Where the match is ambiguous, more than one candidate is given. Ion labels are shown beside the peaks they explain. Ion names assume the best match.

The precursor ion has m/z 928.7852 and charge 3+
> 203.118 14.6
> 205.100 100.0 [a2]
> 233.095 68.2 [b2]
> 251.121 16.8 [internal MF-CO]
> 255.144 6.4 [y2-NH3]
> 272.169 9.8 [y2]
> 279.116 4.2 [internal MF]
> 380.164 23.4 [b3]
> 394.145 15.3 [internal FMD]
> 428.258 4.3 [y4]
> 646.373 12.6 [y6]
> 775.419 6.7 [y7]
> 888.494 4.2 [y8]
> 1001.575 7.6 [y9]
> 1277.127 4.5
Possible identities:
  TMFMDLETLEWRDDILEAFGVPR (prob. 90%)
Molecular formula: C125H190N30O38S2
Monoisotopic mass: 2783.3299 Da
Intensity explained: 94%
Residues whose order the peaks leave open: T1-M2, M4-D14, A18-F19, G20-V21, P22-R23

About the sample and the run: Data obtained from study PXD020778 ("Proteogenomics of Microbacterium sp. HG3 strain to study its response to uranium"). The sample under study is from Microbacterium sp. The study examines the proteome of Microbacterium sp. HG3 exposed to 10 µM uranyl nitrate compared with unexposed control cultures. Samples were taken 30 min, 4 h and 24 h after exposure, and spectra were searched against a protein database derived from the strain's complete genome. Sample conditions: strain: HG3. Digested with trypsin. Note that the instrument was Q Exactive HF.